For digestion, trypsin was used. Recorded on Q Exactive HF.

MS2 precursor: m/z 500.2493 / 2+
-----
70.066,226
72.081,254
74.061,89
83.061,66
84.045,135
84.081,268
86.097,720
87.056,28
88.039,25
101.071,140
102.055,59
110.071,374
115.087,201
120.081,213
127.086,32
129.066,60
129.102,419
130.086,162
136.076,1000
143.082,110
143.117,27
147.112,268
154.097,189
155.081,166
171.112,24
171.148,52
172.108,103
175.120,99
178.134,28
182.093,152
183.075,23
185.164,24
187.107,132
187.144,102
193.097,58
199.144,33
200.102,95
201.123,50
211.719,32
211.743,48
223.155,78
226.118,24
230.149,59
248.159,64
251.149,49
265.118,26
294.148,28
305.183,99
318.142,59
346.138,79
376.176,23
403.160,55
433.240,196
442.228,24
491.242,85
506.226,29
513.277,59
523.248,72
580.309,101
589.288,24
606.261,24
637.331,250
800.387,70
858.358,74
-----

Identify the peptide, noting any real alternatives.
QAYGFGAGTK (99%)

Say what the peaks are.
immonium Y (136.076), y1-H2O (129.102), immonium K-NH3 (84.081), y1 (147.112), y7 (637.331), immonium F (120.081), y5 (433.240), y1-NH3 (130.086), b2-H2O (182.093), a1 (101.071), immonium Q-NH3 (84.045), a2 (172.108), y6 (580.309), y3 (305.183), b2 (200.102), immonium T (74.061), p-H2O++ (491.242), b3-NH3 (346.138), y8 (800.387), y2 (248.159), internal-GA (129.066), y2-H2O (230.149), b4-NH3 (403.160), b6-H2O (606.261), b2-NH3 (183.075)